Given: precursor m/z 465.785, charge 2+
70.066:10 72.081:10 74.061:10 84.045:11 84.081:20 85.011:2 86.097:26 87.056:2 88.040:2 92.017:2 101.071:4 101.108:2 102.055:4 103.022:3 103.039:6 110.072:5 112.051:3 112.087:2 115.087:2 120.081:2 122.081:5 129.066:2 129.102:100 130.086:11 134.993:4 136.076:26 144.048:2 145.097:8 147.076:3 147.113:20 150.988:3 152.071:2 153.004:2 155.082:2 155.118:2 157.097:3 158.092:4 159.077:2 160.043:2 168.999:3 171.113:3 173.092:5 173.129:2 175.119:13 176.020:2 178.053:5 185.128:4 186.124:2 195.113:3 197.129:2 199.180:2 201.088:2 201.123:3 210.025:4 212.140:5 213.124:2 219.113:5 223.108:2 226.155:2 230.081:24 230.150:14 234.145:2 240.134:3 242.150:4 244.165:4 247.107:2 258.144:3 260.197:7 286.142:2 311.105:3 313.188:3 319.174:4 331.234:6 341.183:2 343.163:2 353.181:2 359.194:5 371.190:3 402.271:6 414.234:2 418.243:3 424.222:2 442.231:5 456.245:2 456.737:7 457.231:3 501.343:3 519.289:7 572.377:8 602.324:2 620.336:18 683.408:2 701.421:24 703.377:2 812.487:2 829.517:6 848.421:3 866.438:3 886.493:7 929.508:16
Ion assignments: y(1) +K at 147.11, y(2) +L at 260.20, y(3) +A at 331.23, y(4) +A at 402.27, y(5) +V at 501.34, y(6) +A at 572.38, y(7) +E at 701.42, y(8) +K at 829.52, b(2) +TK at 230.15, b(3) +E at 359.19, y(1)-H2O at 129.10, y(1)-NH3 at 130.09, y(7)-H2O at 683.41, y(8)-NH3 at 812.49, b(2)-H2O at 212.14, b(2)-NH3 at 213.12, b(3)-H2O at 341.18, a(1) at 74.06, AVA internal at 242.15, AVAA internal at 313.19, EAVA internal at 371.19, imm. V at 72.08, imm. E-H2O at 84.05, imm. K-NH3 at 84.08, imm. L/I at 86.10, imm. K at 101.11, imm. E at 102.06
Assignment: TKEAVAALK [0.99]
Modifications: none
Molecular formula: C41H75N11O13
Calculated monoisotopic mass: 929.5546 Da
Share of listed intensity explained: 50%
Bonds covered: 8 of 8
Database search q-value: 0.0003
Observed mass: 929.555 Da
Order not fixed by the main ion series: none

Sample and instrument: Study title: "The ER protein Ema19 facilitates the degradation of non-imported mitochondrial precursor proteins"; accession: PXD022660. The study covers Chlamydomonas reinhardtii and Saccharomyces cerevisiae. Conditions of this sample: material: cell lysate; medium: full medium with 2% glucose; extract: GFP-Trap co-immunoprecipitation, on-bead tryptic digest. Proteins were digested with trypsin. The mass spectrometer was Q Exactive HF. Where isotope peaks gave a fragment's charge, it was converted to its singly charged m/z.